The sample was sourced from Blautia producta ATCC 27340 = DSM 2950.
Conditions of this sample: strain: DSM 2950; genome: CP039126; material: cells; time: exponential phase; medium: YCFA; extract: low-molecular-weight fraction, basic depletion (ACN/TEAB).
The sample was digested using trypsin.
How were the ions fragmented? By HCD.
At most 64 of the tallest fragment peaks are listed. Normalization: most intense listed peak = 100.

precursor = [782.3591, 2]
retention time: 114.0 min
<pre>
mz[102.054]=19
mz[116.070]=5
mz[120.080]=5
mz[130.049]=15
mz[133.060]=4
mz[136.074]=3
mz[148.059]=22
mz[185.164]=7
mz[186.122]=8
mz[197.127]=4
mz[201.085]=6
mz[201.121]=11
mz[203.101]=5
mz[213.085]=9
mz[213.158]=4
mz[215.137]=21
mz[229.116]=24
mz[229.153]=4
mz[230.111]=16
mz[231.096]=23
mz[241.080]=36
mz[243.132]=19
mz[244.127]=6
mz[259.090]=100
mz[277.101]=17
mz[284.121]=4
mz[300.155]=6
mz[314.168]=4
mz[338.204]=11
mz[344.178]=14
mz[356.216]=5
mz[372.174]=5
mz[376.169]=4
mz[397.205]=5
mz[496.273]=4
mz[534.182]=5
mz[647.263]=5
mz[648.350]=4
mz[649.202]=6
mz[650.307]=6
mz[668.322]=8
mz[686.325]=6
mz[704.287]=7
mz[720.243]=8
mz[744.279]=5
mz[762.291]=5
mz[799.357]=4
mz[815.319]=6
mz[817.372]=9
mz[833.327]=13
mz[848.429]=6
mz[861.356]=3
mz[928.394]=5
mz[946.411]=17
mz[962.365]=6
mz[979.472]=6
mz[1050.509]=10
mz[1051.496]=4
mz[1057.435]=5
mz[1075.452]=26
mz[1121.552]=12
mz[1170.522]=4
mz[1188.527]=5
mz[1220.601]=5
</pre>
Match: EILADSGMEELVEE (prob. 0.99)
PTMs: none
Elemental formula: C65H106N14O28S
Monoisotopic mass: 1562.7022 Da
Bond coverage: 9 of 13
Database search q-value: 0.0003
Protein match: CD1375-like domain-containing protein (GXM18_07900, A0ABX6J1M2)
Location: 49-62
Order taken from the database: E1-I2, A4-G7
Assigned peaks: y(1) at 148.059, y(2) at 277.101, y(3) at 376.169, b(2) at 243.132, b(3) at 356.216, b(7) at 686.325, b(8) at 817.372, b(9) at 946.411, b(10) at 1075.452, b(11) at 1188.527, y(1)-18 at 130.049, y(2)-18 at 259.090, b(3)-18 at 338.204, b(7)-18 at 668.322, b(8)-18 at 799.357, b(9)-18 at 928.394, b(10)-18 at 1057.435, b(11)-18 at 1170.522, a(1) at 102.054, a(2) at 215.137, internal-LV-28 at 185.164, internal-VE-28 at 201.121, internal-LV at 213.158, internal-VE at 229.116, internal-LAD at 300.155, internal-EEL at 372.174